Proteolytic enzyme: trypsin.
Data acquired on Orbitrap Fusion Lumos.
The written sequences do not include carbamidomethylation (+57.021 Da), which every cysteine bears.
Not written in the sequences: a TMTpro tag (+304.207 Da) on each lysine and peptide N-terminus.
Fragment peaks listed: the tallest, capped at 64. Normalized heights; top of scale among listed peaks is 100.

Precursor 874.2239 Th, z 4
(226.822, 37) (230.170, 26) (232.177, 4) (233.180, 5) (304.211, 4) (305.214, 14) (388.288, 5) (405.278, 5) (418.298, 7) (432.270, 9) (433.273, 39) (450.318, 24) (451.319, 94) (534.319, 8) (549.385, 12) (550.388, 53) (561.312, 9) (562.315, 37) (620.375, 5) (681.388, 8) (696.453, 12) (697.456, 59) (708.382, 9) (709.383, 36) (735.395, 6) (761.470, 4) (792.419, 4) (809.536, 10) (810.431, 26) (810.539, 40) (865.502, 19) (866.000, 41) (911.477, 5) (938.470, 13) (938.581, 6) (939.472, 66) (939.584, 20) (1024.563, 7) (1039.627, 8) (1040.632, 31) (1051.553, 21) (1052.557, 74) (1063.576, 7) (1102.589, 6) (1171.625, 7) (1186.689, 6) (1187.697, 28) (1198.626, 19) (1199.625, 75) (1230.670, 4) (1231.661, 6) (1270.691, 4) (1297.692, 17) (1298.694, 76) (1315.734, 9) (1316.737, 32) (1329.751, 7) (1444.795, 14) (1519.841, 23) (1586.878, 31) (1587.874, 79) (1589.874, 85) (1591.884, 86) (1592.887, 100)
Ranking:
1. AIMASDLGLNPNSAGSDIRVPLPPLTEERR	tentative, 60%
Measured neutral mass: 3492.866 Da
Fragment annotation: {"cleaved tag": 305.21, "b3": 620.38, "y20^3+": 735.40, "b8": 1063.58, "y20^2+": 1102.59, "b23^2+": 1297.69}
Apparently also in the isolation window: QEFTELFVK (2+), giving y1 451.32, y2 550.39, b2 562.32, y3 697.46, b3 709.38, b4 810.43, y4 810.54, b5 939.47, y5 939.58, y6 1040.63, b6 1052.56, y7 1187.70, b7 1199.63, b8 1298.69, y8 1316.74